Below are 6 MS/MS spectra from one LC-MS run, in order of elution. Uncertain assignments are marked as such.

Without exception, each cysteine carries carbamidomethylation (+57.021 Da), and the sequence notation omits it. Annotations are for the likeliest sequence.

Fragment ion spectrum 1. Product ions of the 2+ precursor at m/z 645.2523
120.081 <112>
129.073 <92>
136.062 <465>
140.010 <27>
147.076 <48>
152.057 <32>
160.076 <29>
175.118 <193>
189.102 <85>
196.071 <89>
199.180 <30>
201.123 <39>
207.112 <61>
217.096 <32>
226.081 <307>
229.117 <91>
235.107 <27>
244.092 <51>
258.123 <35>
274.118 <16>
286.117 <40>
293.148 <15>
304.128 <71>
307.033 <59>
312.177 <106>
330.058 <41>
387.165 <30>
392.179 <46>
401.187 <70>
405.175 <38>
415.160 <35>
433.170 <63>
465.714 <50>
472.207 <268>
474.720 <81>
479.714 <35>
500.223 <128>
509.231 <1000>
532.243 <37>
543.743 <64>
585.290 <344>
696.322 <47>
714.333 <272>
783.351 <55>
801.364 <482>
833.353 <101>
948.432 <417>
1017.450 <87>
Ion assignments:
  175.118 y1 +R
  312.177 y2 +H
  472.207 y3 +C
  585.290 y4 +L
  714.333 y5 +E
  801.364 y6 +S
  401.187 y6 2+
  948.432 y7 +F
  474.720 y7 2+
  696.322 y5-H2O
  783.351 y6-H2O
  392.179 y6-H2O 2+
  465.714 y7-H2O 2+
  1017.450 y8-H3PO4
  509.231 y8-H3PO4 2+
  244.092 b3-H3PO4
  147.076 a2
  207.112 int. FS-CO
  217.096 int. FS-H2O
  235.107 int. FS
  120.081 immonium F
Shortlist:
1. SSS[+79.9663]FSELCHR [0.98]

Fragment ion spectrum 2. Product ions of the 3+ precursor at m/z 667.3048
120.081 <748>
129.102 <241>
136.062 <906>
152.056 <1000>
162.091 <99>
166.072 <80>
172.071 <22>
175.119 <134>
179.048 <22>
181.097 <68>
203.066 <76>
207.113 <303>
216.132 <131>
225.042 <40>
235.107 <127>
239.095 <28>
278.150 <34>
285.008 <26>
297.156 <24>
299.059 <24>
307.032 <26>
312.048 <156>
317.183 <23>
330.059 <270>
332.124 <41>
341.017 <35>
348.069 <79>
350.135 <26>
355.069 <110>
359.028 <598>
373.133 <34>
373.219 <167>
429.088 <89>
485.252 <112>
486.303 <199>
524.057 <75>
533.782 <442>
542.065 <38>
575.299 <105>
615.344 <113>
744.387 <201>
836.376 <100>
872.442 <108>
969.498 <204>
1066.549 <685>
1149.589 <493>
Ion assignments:
  175.119 y1 +R
  373.219 y3 +PT
  486.303 y4 +L
  615.344 y5 +E
  744.387 y6 +E
  872.442 y7 +Q
  969.498 y8 +P
  485.252 y8 2+
  1066.549 y9 +P
  533.782 y9 2+
  235.107 b2 +FS
  350.135 b3 +D
  1149.589 y10-H3PO4
  575.299 y10-H3PO4 2+
  332.124 b3-H2O
  836.376 b8-H3PO4
  207.113 a2
  203.066 int. SD
  216.132 int. SK
  317.183 int. TSK
  120.081 immonium F
Shortlist:
1. FSDSTSKT[+79.9663]PPQEELPTR [0.80]
2. FSDSTS[+79.9663]KTPPQEELPTR [0.05]
3. FSDS[+79.9663]TSKTPPQEELPTR [0.05]
Same sequence; the site is what is uncertain.

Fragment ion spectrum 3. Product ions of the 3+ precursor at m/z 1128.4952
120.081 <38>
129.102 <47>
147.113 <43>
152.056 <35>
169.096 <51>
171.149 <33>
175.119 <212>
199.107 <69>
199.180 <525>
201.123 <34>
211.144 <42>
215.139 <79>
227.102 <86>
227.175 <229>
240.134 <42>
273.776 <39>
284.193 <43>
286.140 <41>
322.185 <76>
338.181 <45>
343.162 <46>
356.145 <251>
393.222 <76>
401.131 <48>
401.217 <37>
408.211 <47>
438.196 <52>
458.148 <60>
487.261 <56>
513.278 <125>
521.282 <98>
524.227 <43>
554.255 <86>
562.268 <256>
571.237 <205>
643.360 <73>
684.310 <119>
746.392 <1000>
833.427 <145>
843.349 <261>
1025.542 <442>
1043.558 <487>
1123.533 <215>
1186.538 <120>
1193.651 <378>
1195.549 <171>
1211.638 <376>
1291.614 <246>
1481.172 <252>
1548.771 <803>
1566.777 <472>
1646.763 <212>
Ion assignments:
  175.119 y1 +R
  322.185 y2 +F
  393.222 y3 +A
  521.282 y4 +Q
  746.392 y6 +PQ
  1123.533 y9 +PLS[+79.9663]
  562.268 y9 2+
  1291.614 y11 +PA
  1646.763 y14 +PEE
  227.175 b2 +LL
  284.193 b3 +G
  408.211 y7-H3PO4 2+
  1025.542 y9-H3PO4
  513.278 y9-H3PO4 2+
  1193.651 y11-H3PO4
  1548.771 y14-H3PO4
  684.310 b7-H3PO4
  199.180 a2
  169.096 int. PA
  199.107 int. PE-CO
  201.123 int. LS
  211.144 int. LP
  227.102 int. PE
  338.181 int. SHL
  356.145 int. PEE
  120.081 immonium F
Shortlist:
1. LLGSS[+79.9663]EDLSSDSESHLPEEPAPLS[+79.9663]PQQAFR [0.35]
2. LLGS[+79.9663]SEDLSSDSESHLPEEPAPLS[+79.9663]PQQAFR [0.25]
3. LLGSSEDLS[+79.9663]SDSESHLPEEPAPLS[+79.9663]PQQAFR [0.10]
4. LLGSSEDLSS[+79.9663]DSESHLPEEPAPLS[+79.9663]PQQAFR [0.05]
Same sequence; the site is what is uncertain.

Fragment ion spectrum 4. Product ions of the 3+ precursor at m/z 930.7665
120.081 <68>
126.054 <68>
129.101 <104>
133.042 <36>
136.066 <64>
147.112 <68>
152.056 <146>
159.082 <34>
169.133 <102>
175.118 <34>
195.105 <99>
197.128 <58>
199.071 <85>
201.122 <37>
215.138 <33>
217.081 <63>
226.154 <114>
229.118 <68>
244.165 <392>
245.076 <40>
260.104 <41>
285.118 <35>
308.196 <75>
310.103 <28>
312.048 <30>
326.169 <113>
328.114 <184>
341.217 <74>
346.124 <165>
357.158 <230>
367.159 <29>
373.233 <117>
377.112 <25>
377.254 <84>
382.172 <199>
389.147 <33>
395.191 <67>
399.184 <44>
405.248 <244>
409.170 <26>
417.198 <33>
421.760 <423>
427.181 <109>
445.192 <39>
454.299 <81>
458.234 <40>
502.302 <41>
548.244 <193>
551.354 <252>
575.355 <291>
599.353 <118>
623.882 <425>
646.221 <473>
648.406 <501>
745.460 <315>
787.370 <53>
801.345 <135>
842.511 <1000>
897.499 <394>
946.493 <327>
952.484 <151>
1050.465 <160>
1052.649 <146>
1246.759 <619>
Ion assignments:
  147.112 y1 +K
  244.165 y2 +P
  454.299 y4 +PL
  551.354 y5 +P
  648.406 y6 +P
  745.460 y7 +P
  373.233 y7 2+
  842.511 y8 +P
  421.760 y8 2+
  1052.649 y10 +PL
  575.355 y11 2+ +P
  1246.759 y12 +P
  623.882 y12 2+
  217.081 b2 +ES
  346.124 b3 +E
  445.192 b4 +V
  801.345 b7 +CPV
  129.101 y1-H2O
  226.154 y2-H2O
  946.493 y18-H3PO4 2+
  199.071 b2-H2O
  328.114 b3-H2O
  427.181 b4-H2O
  417.198 a4
  169.133 int. PV-CO
  197.128 int. PV
  201.122 int. EV-CO
  229.118 int. EV
  260.104 int. VC
  308.196 int. PPL
  357.158 int. VCP
  389.147 int. EVC
  405.248 int. PPPL
  502.302 int. PPPLP
  599.353 int. PPPLPP
  133.042 immonium C(cam)
Shortlist:
1. ESEVCPVPTNS[+79.9663]PS[+79.9663]PPPLPPPPPLPK [0.60]
2. ESEVCPVPT[+79.9663]NS[+79.9663]PSPPPLPPPPPLPK [0.25]
3. ESEVCPVPT[+79.9663]NSPS[+79.9663]PPPLPPPPPLPK [0.15]
Same sequence; the site is what is uncertain.

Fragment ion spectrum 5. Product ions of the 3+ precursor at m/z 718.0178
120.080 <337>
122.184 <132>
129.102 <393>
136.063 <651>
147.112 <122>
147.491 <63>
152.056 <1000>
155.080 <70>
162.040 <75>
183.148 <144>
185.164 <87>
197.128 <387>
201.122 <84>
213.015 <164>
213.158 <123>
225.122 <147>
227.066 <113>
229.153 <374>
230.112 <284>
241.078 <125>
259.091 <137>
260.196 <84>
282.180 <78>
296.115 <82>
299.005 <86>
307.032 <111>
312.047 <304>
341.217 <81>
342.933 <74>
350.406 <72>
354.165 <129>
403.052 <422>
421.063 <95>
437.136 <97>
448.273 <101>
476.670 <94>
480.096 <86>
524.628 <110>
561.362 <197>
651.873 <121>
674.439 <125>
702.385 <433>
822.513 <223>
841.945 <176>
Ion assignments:
  147.112 y1 +K
  260.196 y2 +L
  448.273 y4 +ST
  561.362 y5 +L
  674.439 y6 +L
  702.385 y12 2+
  225.122 b2 +[-17.0265]-QL
  354.165 b3 +E
  129.102 y1-H2O
  197.128 a2
Shortlist:
1. [-17.0265]-QLEES[+79.9663]VSEKEQQLLSTLK [0.85]

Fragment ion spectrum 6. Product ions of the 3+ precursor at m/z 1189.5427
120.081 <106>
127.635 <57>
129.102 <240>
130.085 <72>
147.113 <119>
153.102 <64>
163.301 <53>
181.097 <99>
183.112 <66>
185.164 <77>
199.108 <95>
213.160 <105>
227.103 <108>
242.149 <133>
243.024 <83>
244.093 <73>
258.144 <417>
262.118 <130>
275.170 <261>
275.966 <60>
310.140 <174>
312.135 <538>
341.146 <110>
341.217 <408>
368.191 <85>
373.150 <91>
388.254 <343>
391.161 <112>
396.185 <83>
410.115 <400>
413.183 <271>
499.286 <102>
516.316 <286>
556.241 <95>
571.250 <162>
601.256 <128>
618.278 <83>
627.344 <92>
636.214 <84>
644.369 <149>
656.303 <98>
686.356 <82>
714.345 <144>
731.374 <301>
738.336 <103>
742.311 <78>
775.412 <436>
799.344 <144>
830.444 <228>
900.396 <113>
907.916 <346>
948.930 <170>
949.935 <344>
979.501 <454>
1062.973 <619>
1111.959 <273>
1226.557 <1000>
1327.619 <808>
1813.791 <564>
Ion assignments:
  147.113 y1 +K
  275.170 y2 +Q
  388.254 y3 +I
  516.316 y4 +Q
  644.369 y5 +Q
  775.412 y6 +M
  979.501 y8 +GF
  1226.557 y10 +SC
  1327.619 y11 +T
  907.916 y15 2+
  213.160 b2 +VL
  341.217 b3 +Q
  731.374 b6 +FNE
  830.444 b7 +V
  129.102 y1-H2O
  130.085 y1-NH3
  258.144 y2-NH3
  499.286 y4-NH3
  627.344 y5-NH3
  949.935 y16-NH3 2+
  714.345 b6-NH3
  185.164 a2
  181.097 int. TP-H2O
  199.108 int. TP
  227.103 int. PE
  242.149 int. LQ
  244.093 int. NE
  262.118 int. FN
  341.146 int. PEN
  373.150 int. FNE-H2O
  391.161 int. FNE
  410.115 int. T[+79.9663]PM
  556.241 int. PMTPE
  120.081 immonium F
Shortlist:
1. VLQFNEVGANAVT[+79.9663]PMTPENFTSCGFMQQIQK [0.55]
2. VLQFNEVGANAVTPMT[+79.9663]PENFTSCGFMQQIQK [0.30]
Same sequence; the site is what is uncertain.

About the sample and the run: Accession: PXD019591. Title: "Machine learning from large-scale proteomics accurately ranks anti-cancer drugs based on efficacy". The biological source of the sample is Homo sapiens. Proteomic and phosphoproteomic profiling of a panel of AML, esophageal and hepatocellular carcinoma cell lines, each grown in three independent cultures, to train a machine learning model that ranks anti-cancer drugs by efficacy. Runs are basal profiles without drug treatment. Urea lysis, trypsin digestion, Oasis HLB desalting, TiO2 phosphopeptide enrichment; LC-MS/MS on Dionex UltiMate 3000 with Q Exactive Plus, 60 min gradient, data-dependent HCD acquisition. Sample conditions: material: cancer cell line. The digest was prepared with trypsin. The instrument was Q Exactive Plus.